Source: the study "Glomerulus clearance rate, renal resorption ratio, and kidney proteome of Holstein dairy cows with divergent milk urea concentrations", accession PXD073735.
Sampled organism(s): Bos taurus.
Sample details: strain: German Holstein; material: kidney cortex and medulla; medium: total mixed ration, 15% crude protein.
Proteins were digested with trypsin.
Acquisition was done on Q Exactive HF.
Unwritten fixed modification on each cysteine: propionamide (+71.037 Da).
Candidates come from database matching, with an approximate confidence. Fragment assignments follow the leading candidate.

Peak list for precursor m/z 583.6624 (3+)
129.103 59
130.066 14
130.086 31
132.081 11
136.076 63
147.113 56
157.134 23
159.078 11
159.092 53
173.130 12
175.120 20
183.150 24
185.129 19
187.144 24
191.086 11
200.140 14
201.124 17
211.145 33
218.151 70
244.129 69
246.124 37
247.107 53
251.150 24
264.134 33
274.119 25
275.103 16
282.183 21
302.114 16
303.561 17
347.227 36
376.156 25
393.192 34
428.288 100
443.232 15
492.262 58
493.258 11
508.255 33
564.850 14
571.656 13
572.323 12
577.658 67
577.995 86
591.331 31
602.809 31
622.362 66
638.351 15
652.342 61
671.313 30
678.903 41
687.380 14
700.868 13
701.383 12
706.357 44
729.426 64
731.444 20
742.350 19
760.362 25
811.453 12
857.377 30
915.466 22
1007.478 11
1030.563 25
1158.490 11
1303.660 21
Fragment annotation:
| m/z | ion |
|---|---|
| 147.113 | y1 +K |
| 218.151 | y2 +A |
| 428.288 | y4 +PL |
| 731.444 | y7 +FGV |
| 564.850 | y10++ +RIQ |
| 622.362 | y11++ +D |
| 678.903 | y12++ +L |
| 729.426 | y13++ +T |
| 129.103 | y1-H2O |
| 130.086 | y1-NH3 |
| 200.140 | y2-H2O |
| 201.124 | y2-NH3 |
| 274.119 | b2-H2O |
| 275.103 | b2-NH3 |
| 760.362 | b6-NH3 |
| 602.809 | b10-H2O++ |
| 652.342 | b11-H2O++ |
| 700.868 | b12-H2O++ |
| 264.134 | a2 |
| 577.658 | precursor-H2O+++ |
| 157.134 | int LA-CO |
| 183.150 | int PL-CO |
| 185.129 | int LA |
| 211.145 | int PL |
| 282.183 | int PLA |
| 136.076 | imm. Y |
| 577.995 | precursor-H2O+++ isotope |
Likeliest peptide: QYTLDRIQFGVPLAK
Posterior probability: 0.99
PTMs: none | Elemental formula: C81H129N21O22 | Calculated monoisotopic mass: 1747.9621 Da | Precursor error: +1.9 ppm | Intensity explained: 55% | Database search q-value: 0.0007
Probable second peptide in the scan: HLEGAYADWDVVMSR (3+, m/z 583.61): y1 175.120, b2 251.150, y3 393.192, y4 492.262, b5 508.255, y5 591.331, b6 671.313, y6 706.357, b7 742.350, b8 857.377, b10 1158.490